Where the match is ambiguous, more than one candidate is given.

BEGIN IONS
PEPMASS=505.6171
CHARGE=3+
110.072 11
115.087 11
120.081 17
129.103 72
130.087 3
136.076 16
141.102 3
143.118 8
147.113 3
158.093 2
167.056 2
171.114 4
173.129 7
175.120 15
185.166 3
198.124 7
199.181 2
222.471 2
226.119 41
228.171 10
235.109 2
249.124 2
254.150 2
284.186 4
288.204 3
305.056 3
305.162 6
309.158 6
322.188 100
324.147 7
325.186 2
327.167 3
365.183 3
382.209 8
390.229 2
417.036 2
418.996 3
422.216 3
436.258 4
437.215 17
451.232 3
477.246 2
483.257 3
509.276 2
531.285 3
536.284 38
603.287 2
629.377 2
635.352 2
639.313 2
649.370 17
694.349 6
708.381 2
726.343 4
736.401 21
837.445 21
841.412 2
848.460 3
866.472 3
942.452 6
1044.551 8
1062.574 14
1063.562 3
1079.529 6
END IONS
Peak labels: {"y1 +R": 175.120, "y2 +F": 322.188, "y3 +D": 437.215, "y4 +V": 536.284, "y5 +I": 649.370, "y5 2+": 325.186, "y6 +S": 736.401, "y7 +T": 837.445, "y8 2+ +Q": 483.257, "y9 +P": 1062.574, "y12 2+ +KPQ": 708.381, "b2 +VK": 228.171, "b7 2+": 390.229, "b8 +S": 866.472, "y1-NH3": 158.093, "y2-NH3": 305.162, "y9-H2O": 1044.551, "b4-NH3": 436.258, "b8-H2O": 848.460, "int(PQ-CO)": 198.124, "int(PQ)": 226.119, "int(PQT-H2O)": 309.158, "int(PQT)": 327.167, "int(PQPQ)": 451.232, "int(PQPQTS)": 639.313, "immonium F": 120.081}
Putative IDs:
  VKPQPQTSIVDFR (secure)
Modifications: none
Calculated monoisotopic mass: 1513.8253 Da
Precursor error: +2.8 ppm
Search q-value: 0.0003
Source protein: Rhodanese domain-containing protein (SMACR_09686, A0A8S8ZGX2)
Measured neutral mass: 1513.829 Da
Residues the ladder does not order: P3-Q4

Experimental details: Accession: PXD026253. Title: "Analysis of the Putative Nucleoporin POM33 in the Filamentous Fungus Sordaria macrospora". The biological material was derived from Sordaria macrospora. Sample details: material: mycelium; medium: biomalt maize medium (BMM), liquid; time: 3 days growth; extract: anti-TagRFP-T pulldown, in-gel tryptic digest. Proteolysis: trypsin. MS instrument: Q Exactive HF. Note that fragments of known charge are reported as if singly charged.